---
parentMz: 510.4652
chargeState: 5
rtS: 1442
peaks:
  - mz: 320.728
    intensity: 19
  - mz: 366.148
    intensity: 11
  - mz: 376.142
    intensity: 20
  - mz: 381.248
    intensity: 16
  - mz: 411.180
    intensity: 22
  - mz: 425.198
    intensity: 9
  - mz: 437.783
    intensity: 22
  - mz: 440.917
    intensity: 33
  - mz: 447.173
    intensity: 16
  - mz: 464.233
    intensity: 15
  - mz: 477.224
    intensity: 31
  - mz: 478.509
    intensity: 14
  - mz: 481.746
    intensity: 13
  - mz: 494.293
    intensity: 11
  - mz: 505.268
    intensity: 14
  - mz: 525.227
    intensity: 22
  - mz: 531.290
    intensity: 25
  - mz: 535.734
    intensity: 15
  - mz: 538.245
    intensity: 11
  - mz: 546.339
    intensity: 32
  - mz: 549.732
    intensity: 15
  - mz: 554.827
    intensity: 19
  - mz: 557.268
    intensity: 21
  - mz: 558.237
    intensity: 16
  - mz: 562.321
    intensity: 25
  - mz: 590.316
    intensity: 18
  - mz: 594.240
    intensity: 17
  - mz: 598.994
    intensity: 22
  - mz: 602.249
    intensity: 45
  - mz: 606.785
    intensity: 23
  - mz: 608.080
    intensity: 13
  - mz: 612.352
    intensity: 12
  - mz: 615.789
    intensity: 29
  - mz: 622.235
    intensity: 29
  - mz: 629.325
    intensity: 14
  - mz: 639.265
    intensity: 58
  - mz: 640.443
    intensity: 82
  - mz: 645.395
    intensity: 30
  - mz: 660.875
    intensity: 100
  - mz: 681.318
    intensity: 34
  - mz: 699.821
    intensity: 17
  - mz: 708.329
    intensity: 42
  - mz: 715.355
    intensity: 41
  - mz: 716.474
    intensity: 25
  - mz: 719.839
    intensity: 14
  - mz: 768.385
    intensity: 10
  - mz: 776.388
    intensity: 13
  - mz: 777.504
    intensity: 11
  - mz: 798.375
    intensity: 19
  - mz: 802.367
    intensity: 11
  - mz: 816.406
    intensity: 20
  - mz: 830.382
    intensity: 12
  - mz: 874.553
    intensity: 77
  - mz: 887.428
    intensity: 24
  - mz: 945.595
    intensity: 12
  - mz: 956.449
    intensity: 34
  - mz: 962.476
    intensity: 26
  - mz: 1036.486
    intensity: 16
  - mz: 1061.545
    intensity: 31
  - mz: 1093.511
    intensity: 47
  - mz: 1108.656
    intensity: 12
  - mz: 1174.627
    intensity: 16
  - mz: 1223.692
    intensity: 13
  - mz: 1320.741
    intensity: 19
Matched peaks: 640.44 -> y6, 320.73 -> y6 2+, 777.50 -> y7 +H, 874.55 -> y8 +P, 437.78 -> y8 2+, 945.60 -> y9 +A, 1108.66 -> y10 +Y, 554.83 -> y10 2+, 1223.69 -> y11 +D, 612.35 -> y11 2+, 1320.74 -> y12 +P, 660.88 -> y12 2+, 440.92 -> y12 3+, 562.32 -> y16 3+, 411.18 -> b3 +C(+71.04)VH, 525.23 -> b4 +N, 639.27 -> b5 +N, 558.24 -> b10 2+, 802.37 -> b14 2+, 622.24 -> b5-NH3, 549.73 -> b10-NH3 2+, 477.22 -> internal-PQGGH
Peptide call: C(+71.04)VHNNPQGGHLPDYAPHPAIVLK, 70% or something else, 30%
Observed mass: 2547.290 Da

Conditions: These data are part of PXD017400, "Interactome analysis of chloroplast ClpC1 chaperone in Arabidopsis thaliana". The sample was prepared from Arabidopsis thaliana. Sample conditions: material: rosette leaf, StrepTactin affinity eluate. The proteins were cleaved with trypsin. Instrument of acquisition: Q Exactive.